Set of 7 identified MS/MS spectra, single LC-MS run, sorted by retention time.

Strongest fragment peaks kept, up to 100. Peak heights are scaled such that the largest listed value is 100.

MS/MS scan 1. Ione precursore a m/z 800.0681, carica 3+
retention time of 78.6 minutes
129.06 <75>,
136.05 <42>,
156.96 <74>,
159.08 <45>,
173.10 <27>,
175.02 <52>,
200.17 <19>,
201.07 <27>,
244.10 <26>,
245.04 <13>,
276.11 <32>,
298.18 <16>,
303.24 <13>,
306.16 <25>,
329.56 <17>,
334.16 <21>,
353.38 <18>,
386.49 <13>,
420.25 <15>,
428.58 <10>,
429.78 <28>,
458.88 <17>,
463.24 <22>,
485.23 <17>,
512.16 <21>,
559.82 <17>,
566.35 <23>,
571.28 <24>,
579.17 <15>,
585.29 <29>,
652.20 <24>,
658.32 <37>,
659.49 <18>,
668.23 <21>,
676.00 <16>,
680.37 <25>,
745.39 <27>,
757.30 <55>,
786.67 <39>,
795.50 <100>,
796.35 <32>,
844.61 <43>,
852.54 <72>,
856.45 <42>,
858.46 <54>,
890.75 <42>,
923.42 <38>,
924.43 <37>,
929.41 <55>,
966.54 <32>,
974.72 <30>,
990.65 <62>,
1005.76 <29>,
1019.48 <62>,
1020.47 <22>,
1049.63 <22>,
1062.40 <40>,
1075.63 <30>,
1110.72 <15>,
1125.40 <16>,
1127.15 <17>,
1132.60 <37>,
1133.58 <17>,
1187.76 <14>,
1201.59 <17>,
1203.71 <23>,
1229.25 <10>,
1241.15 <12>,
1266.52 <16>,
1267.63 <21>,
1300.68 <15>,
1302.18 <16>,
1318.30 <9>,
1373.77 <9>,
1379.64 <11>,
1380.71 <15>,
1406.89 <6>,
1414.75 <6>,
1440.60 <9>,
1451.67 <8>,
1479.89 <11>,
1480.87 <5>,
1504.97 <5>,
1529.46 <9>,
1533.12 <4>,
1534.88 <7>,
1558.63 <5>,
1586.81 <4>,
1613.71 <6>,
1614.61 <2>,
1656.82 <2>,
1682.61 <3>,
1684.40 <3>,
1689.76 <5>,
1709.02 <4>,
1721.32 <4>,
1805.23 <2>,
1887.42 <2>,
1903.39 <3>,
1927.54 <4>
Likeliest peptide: FKIENSAEEFALYVVHTSGEK
Match confidence: firm
Assignments:
m/z 129.06: y1-18
m/z 1019.48: y9
m/z 757.30: y7
m/z 856.45: y8
m/z 136.05: imm. Y
m/z 1062.40: y19^2 or b19^2
m/z 658.32: y6
m/z 1132.60: y10
m/z 276.11: y2 or b2
m/z 1005.76: y18^2
m/z 1203.71: y11
m/z 659.49: y6 iso1
m/z 1133.58: y10 iso1
m/z 329.56: y6^2
m/z 676.00: y12^2
m/z 1266.52: b11
m/z 420.25: y4
m/z 1379.64: b12

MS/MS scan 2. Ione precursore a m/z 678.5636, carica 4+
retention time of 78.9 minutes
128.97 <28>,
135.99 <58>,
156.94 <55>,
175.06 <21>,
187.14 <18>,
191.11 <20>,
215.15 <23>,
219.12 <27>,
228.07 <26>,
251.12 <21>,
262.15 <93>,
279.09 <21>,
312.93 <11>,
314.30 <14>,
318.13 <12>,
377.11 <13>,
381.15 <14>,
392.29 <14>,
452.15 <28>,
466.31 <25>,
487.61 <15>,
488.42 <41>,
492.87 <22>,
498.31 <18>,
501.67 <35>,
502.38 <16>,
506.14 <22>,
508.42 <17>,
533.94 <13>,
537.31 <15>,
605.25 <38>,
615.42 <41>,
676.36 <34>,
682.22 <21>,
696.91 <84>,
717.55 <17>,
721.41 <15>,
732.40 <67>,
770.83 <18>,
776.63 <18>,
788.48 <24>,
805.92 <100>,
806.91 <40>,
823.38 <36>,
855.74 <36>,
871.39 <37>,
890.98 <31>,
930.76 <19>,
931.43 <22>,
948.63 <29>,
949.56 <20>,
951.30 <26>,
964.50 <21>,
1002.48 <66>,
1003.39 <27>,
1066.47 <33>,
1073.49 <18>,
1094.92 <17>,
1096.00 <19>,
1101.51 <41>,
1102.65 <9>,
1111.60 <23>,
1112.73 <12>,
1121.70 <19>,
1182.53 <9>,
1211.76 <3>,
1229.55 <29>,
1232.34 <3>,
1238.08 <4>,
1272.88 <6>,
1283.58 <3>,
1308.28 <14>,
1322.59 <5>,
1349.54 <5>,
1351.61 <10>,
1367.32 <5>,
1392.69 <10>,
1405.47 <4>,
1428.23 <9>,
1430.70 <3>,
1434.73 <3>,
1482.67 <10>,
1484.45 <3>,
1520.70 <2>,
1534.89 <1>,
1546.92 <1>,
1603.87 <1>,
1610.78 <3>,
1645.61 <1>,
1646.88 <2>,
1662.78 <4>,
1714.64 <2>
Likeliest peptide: VDMRDGQEAVFAYYDKFAVEDSR
Match confidence: firm
Assignments:
m/z 805.92: y13^2
m/z 262.15: y2
m/z 696.91: y11^2
m/z 732.40: y12^2
m/z 1002.48: b9
m/z 135.99: imm. Y
m/z 615.42: y10^2
m/z 1101.51: b10
m/z 605.25: y5
m/z 871.39: y22^3
m/z 855.74: y14^2
m/z 823.38: y7
m/z 501.67: b9^2
m/z 676.36: y6
m/z 1066.47: y9
m/z 890.98: y15^2
m/z 1229.55: y10
m/z 1003.39: b9 iso1
m/z 466.31: b8^2
m/z 215.15: b2
m/z 506.14: y4
m/z 931.43: b8
m/z 175.06: y1
m/z 187.14: a2
m/z 1073.49: a10
m/z 377.11: y3
m/z 533.94: y9^2
m/z 318.13: a3
m/z 1392.69: y11
m/z 1482.67: b13
m/z 1102.65: b10 iso1
m/z 1610.78: y13
m/z 1645.61: b14

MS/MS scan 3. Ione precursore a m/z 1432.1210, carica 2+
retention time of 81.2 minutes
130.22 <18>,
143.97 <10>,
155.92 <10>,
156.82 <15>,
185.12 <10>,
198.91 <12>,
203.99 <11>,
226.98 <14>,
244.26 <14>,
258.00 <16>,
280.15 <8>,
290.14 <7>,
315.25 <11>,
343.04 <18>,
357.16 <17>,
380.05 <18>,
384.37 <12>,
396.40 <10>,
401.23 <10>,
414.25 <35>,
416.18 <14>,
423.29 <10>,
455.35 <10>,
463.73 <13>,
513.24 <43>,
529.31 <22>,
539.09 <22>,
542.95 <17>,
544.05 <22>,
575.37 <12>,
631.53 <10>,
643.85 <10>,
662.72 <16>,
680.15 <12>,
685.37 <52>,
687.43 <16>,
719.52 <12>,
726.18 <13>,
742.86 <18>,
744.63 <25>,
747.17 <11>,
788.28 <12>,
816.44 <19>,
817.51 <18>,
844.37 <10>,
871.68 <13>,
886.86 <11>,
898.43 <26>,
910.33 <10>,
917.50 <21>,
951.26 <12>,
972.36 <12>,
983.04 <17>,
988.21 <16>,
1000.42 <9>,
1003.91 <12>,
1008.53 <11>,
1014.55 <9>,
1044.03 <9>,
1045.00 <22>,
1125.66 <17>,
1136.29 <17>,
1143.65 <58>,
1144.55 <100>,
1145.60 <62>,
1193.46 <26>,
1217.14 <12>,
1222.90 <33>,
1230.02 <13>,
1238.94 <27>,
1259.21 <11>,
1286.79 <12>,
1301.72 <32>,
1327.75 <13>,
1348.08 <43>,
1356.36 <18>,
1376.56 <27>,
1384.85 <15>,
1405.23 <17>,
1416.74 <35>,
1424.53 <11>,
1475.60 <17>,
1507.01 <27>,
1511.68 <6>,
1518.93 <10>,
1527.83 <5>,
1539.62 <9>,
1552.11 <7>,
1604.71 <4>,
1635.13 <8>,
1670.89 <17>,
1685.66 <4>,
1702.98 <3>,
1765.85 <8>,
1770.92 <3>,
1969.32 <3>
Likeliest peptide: WVDSSPENSGSDWDSAPETMGDVGPLK
Match confidence: good
Assignments:
m/z 1143.65: y11
m/z 685.37: y7
m/z 513.24: y5
m/z 1416.74: y14
m/z 414.25: y4
m/z 1301.72: y13
m/z 898.43: b8-17
m/z 917.50: y9
m/z 816.44: y8
m/z 1125.66: y11-18
m/z 357.16: y3
m/z 575.37: b5
m/z 401.23: b3

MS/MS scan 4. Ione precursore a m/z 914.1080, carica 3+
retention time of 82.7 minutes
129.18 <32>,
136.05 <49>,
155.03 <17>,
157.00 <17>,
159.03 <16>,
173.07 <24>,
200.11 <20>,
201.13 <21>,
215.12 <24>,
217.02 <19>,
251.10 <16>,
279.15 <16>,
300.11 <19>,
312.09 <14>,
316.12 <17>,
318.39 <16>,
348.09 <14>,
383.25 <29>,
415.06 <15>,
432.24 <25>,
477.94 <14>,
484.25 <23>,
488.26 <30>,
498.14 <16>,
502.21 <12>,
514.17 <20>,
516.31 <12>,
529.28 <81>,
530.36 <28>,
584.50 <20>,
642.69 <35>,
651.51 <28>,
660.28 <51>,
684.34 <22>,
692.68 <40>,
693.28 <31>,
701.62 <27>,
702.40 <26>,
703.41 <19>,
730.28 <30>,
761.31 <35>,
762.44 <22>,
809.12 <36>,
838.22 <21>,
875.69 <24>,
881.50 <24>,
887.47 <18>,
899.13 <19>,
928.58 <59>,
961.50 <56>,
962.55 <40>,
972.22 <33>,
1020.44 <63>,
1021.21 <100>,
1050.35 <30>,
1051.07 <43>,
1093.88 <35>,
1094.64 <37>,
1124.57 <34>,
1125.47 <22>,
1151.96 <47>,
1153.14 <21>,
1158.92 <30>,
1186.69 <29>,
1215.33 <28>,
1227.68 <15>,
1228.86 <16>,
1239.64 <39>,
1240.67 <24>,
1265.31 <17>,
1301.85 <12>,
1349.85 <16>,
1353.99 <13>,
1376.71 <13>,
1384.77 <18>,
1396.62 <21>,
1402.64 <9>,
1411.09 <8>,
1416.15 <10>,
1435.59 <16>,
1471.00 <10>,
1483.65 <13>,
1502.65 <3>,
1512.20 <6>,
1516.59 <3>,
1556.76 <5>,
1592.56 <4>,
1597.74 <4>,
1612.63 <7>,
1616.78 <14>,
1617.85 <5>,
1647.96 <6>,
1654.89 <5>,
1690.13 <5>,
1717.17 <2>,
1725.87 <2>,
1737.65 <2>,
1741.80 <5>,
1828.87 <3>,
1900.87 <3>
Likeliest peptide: ASQSQLFHSVTDTVDYSLTMPGEVK
Match confidence: firm
Assignments:
m/z 529.28: y5
m/z 961.50: y9
m/z 660.28: y6
m/z 136.05: imm. Y
m/z 962.55: y9 iso1
m/z 1239.64: y11
m/z 809.12: b15^2
m/z 761.31: y7
m/z 1124.57: y10
m/z 129.18: y1-18
m/z 693.28: b13-18^2 or b13-17^2
m/z 1186.69: b11
m/z 651.51: b12^2
m/z 530.36: y5 iso1
m/z 432.24: y4
m/z 1240.67: y11 iso1
m/z 881.50: b16-18^2 or b8-18
m/z 484.25: b5-18
m/z 1125.47: y10 iso1
m/z 159.03: b2
m/z 1227.68: y22^2
m/z 1616.78: b15
m/z 502.21: b5
m/z 1402.64: b13
m/z 1617.85: b15 iso1

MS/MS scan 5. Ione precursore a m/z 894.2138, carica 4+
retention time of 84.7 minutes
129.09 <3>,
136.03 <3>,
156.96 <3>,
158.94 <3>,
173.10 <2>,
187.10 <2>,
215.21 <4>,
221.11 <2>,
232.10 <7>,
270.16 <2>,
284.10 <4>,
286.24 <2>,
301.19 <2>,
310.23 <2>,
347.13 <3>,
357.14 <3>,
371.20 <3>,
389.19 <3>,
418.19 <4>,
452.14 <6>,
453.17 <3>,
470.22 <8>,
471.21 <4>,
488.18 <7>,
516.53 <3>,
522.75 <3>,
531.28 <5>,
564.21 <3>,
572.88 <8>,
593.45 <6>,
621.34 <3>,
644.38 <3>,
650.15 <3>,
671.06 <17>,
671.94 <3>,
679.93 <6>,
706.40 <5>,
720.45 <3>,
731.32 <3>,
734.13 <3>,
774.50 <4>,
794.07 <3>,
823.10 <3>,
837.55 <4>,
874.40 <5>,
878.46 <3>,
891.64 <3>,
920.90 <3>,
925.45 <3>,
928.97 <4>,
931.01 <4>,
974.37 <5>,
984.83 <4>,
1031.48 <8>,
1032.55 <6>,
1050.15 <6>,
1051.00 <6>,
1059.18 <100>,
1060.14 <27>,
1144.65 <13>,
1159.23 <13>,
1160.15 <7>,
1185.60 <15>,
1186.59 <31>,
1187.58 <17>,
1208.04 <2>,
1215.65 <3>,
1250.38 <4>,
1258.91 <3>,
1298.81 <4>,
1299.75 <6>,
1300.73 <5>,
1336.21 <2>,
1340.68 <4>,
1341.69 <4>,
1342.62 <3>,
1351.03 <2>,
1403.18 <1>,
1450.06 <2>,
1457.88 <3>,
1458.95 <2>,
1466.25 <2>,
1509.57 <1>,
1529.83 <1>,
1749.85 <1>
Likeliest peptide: VYTRPEDLGLLTVPATQREESGSSLTEILADGR
Match confidence: good
Assignments:
m/z 1059.18: y20^2
m/z 671.06: b18^3 or b12-18^2
m/z 1144.65: b10
m/z 1159.23: y22^2 or y32^3
m/z 1031.48: b9
m/z 572.88: b10^2
m/z 232.10: y2
m/z 679.93: b12^2
m/z 1032.55: b9 iso1
m/z 531.28: y5
m/z 974.37: b8
m/z 874.40: y8
m/z 1340.68: b12-18
m/z 418.19: y4
m/z 644.38: y6
m/z 136.03: imm. Y
m/z 347.13: y3
m/z 1215.65: y23^2
m/z 1457.88: b13
m/z 1458.95: b13 iso1

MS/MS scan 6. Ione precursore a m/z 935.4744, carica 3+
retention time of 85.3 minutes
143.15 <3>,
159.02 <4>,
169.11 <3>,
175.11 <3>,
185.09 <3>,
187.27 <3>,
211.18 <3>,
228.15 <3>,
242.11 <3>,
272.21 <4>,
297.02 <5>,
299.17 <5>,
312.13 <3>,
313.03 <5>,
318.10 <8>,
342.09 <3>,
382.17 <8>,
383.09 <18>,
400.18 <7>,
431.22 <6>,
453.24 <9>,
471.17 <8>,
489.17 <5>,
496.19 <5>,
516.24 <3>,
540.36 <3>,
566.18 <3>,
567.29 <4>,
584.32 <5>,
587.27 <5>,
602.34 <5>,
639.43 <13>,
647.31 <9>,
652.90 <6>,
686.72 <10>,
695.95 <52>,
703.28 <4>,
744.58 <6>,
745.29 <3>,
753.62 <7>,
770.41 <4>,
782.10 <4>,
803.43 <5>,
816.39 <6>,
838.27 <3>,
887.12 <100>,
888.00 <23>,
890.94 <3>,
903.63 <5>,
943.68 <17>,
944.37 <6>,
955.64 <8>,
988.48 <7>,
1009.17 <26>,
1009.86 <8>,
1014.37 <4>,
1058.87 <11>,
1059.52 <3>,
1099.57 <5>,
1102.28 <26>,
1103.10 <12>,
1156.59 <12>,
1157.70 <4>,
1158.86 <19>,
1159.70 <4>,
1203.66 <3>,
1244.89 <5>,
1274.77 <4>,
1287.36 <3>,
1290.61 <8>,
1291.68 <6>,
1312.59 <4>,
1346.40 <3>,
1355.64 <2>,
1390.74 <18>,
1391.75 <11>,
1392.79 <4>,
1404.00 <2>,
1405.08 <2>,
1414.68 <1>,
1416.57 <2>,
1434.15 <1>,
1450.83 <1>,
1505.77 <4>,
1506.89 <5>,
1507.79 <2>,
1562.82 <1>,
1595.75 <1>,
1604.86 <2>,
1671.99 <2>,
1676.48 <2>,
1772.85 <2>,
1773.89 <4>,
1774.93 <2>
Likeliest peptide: SASATALSVMIPAVDPHGGSPLASPMSPR
Match confidence: firm
Assignments:
m/z 887.12: y18^2
m/z 695.95: y14^2
m/z 1009.17: y20^2
m/z 1102.28: y22^2
m/z 1158.86: y23^2
m/z 1390.74: y14
m/z 943.68: y19^2
m/z 1156.59: y12
m/z 1058.87: y21^2
m/z 1391.75: y14 iso1
m/z 647.31: y13^2
m/z 471.17: b6-18
m/z 955.64: y9
m/z 400.18: b5-18
m/z 753.62: y15^2
m/z 587.27: y5
m/z 602.34: b7
m/z 1244.89: y25^2
m/z 584.32: b7-18
m/z 299.17: b4-18
m/z 1099.57: y11
m/z 489.17: b6
m/z 1157.70: y12 iso1
m/z 159.02: b2
m/z 770.41: b9-18
m/z 1505.77: y15
m/z 272.21: y2
m/z 228.15: b3-18
m/z 175.11: y1
m/z 745.29: y7
m/z 1772.85: y18
m/z 1604.86: y16
m/z 1414.68: b15

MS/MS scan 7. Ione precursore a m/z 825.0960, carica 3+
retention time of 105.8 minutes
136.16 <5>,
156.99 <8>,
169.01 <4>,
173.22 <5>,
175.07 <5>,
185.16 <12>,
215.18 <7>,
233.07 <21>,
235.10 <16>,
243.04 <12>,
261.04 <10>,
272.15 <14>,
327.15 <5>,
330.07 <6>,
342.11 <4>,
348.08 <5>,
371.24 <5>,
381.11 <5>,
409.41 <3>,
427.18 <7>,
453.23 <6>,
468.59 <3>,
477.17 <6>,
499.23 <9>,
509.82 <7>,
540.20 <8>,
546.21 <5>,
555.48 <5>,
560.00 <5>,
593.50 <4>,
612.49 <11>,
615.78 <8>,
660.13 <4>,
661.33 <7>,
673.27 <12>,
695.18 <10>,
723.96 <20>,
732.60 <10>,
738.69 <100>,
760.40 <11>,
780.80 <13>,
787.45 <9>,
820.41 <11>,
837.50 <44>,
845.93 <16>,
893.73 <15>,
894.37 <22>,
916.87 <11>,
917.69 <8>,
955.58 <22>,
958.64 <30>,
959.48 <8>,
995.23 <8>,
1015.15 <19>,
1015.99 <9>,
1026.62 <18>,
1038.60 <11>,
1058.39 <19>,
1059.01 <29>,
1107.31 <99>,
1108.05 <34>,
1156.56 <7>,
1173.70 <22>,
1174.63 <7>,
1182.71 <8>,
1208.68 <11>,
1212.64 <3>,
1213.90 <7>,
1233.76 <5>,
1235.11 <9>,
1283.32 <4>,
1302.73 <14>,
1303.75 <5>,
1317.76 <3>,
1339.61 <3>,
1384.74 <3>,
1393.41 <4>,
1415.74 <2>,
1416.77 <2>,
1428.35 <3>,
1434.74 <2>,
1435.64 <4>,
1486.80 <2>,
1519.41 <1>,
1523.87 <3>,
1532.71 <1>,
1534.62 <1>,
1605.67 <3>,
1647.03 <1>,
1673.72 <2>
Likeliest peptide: IFPSLELNITDLLEDTPRQCR
Match confidence: firm
Assignments:
m/z 738.69: y19^3
m/z 1107.31: y19^2
m/z 837.50: y14^2
m/z 958.64: y16^2
m/z 1059.01: y18^2
m/z 894.37: y15^2
m/z 233.07: a2
m/z 723.96: y12^2
m/z 1015.15: y17^2
m/z 780.80: y13^2
m/z 243.04: b2-18
m/z 673.27: y11^2
m/z 760.40: y6
m/z 261.04: b2 or y2-17
m/z 787.45: y20^3
m/z 615.78: y10^2
m/z 427.18: b4-18
m/z 175.07: y1
m/z 1212.64: y10-18
m/z 1673.72: y14

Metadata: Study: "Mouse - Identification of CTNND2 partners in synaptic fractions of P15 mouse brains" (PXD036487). The biological source of the sample is Mus musculus. The sample: strain: Swiss; material: brain synaptic membrane fraction; time: postnatal day 15. enzyme=trypsin. MS instrument: Orbitrap Fusion | fragmentation: HCD. Expect fragment mass errors of up to 0.5 m/z.